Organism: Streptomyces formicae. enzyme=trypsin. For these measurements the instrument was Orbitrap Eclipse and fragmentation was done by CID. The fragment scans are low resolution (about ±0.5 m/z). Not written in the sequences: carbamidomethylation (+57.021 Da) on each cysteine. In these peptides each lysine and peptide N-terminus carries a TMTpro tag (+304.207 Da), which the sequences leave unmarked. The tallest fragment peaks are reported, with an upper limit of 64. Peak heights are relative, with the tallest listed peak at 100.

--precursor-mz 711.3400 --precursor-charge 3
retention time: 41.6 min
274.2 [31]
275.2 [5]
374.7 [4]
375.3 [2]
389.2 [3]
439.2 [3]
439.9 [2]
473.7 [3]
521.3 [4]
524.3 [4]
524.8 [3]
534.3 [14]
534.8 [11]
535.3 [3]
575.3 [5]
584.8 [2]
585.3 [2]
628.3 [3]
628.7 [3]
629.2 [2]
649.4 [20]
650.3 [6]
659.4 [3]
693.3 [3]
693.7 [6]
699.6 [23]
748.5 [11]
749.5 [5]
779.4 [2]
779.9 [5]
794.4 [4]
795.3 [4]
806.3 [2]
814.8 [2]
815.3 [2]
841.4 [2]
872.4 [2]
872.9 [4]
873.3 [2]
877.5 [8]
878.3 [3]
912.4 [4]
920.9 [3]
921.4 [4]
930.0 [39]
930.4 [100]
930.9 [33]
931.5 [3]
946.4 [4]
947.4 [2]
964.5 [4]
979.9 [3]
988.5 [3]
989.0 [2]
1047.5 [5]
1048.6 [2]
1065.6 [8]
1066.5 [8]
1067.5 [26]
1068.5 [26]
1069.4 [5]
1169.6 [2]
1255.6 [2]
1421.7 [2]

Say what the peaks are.
274.2: y2 | 389.2: y3 | 521.3: b2 | 524.3: b8-H2O++ | 534.3: y9++ | 575.3: y5 | 584.8: y10++ | 628.3: y11++ | 649.4: b4 | 650.3: b4 M+1 | 748.5: b5 | 749.5: b5 M+1 | 779.4: b12++ | 814.8: b13++ | 841.4: y7 | 872.4: b14++ | 877.5: b6 | 878.3: b6 M+1 | 920.9: b15-H2O++ | 930.0: b15++ | 964.5: b7 | 1047.5: b8-H2O | 1048.6: b8-H2O M+1 | 1065.6: b8 | 1067.5: y9 | 1255.6: y11

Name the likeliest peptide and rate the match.
TDGAVESTPEEHADDVR
How sure: confident
Other contenders: none